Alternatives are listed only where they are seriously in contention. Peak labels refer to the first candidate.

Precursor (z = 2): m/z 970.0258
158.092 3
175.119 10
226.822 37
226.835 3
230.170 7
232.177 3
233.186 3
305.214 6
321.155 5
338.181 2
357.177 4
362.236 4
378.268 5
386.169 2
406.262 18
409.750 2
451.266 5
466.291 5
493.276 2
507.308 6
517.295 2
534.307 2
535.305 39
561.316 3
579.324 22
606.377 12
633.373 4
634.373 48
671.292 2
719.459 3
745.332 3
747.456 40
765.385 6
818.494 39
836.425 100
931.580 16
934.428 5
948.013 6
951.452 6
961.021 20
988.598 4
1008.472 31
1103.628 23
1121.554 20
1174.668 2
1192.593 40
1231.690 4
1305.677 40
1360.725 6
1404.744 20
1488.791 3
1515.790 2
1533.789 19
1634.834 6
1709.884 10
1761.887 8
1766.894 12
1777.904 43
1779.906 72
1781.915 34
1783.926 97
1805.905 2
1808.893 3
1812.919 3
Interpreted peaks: 175.119 = y1 +R, 338.181 = y2 +Y, 451.266 = y3 +L, 579.324 = y4 +Q, 765.385 = y6 +GE, 836.425 = y7 +A, 951.452 = y8 +D, 1008.472 = y9 +G, 1121.554 = y10 +L, 1192.593 = y11 +A, 1305.677 = y12 +I, 1404.744 = y13 +V, 1533.789 = y14 +E, 406.262 = b1 +[+304.2071]-T, 535.305 = b2 +E, 634.373 = b3 +V, 747.456 = b4 +I, 818.494 = b5 +A, 931.580 = b6 +L, 988.598 = b7 +G, 1103.628 = b8 +D, 1174.668 = b9 +A, 1231.690 = b10 +G, 1360.725 = b11 +E, 1488.791 = b12 +Q, 158.092 = y1-NH3, 321.155 = y2-NH3, 561.316 = y4-H2O, 934.428 = y8-NH3, 1515.790 = y14-H2O, 517.295 = b2-H2O, 378.268 = a1, 507.308 = a2, 606.377 = a3, 719.459 = a4, 961.021 = precursor-H2O^2, 357.177 = int ALGD, 386.169 = int AGEQ, 305.214 = intact tag
Match: [+304.2071]-TEVIALGDAGEQLYR
Certainty: 99%
Runners-up: none
Formula: C79[13C]7H140N20[15N]2O28 | Mass error: -0.6 ppm | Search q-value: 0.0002 | Neutral mass: 1938.037 Da | Residues whose order the peaks leave open: none

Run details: Peptides were generated by digestion with trypsin. Analysis was carried out on Orbitrap Fusion Lumos.